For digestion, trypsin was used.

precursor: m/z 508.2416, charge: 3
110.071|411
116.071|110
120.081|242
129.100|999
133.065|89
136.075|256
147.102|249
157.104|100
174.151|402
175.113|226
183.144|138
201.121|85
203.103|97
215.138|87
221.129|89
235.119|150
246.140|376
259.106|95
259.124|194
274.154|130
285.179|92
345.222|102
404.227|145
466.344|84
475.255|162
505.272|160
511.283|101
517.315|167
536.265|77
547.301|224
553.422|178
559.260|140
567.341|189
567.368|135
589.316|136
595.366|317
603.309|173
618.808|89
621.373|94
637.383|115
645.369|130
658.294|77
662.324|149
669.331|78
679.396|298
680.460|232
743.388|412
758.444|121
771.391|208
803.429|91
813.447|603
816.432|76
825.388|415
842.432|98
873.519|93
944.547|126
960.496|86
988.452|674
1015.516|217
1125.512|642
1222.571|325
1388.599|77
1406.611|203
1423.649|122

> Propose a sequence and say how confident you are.
VNSPHYYDSWVR [almost certain, 99%]

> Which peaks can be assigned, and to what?
  988.452 y(7)
  1125.512 y(8)
  825.388 y(6)
  110.071 H immonium
  1222.571 y(9)
  136.075 Y immonium
  547.301 y(4)
  1406.611 y(11)-17
  662.324 y(5)
  274.154 y(4)^2+
  1423.649 y(11)

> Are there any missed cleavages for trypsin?
Zero missed sites.

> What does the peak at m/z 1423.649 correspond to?
Assignment for m/z 1423.649: y(11), i.e. the last 11 residues (NSPHYYDSWVR), charge 1+.

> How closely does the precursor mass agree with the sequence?
Taking 508.2406 as the calculated m/z, the error equals +1.9 ppm.